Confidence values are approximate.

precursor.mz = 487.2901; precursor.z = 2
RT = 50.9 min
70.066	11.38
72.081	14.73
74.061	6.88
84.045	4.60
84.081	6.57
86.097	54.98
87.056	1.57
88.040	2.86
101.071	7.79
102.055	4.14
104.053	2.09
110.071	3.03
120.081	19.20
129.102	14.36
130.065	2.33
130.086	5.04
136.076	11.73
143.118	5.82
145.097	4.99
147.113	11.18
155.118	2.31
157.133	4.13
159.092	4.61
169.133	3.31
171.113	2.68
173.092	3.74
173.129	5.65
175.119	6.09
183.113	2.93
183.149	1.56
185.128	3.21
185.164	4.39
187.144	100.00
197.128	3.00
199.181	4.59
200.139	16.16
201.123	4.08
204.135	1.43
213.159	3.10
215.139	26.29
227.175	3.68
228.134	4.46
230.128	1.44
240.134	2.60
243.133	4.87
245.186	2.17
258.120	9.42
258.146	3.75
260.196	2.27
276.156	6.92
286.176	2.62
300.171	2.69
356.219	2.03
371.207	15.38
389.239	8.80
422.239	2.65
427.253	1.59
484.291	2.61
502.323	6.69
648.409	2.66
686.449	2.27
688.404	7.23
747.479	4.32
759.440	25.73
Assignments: 147.113 = y_1, 276.156 = y_2, 389.239 = y_3, 502.323 = y_4, 688.404 = y_5, 759.440 = y_6, 215.139 = b_2, 286.176 = b_3, 129.102 = y_1-H2O, 130.086 = y_1-NH3, 258.146 = y_2-H2O, 197.128 = b_2-H2O, 74.061 = a_1, 187.144 = a_2, 157.133 = internal LA-CO, 185.128 = internal LA, 199.181 = internal LI-CO, 227.175 = internal LI, 243.133 = internal IE, 300.171 = internal WL, 356.219 = internal LIE, 371.207 = internal LAW, 484.291 = internal LAWL, 84.045 = imm(E-H2O), 84.081 = imm(K-NH3), 86.097 = imm(L/I), 102.055 = imm(E), 159.092 = imm(W)
Best candidate: TLAWLIEK
Reliability: secure
Modifications: none | Precursor error: +1.3 ppm | Matched intensity: 66% | Bonds covered: 6 of 7 | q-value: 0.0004 | Measured neutral mass: 972.566 Da | Residues whose order the peaks leave open: T1-L2

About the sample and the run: The peptides come from proteins digested with trypsin.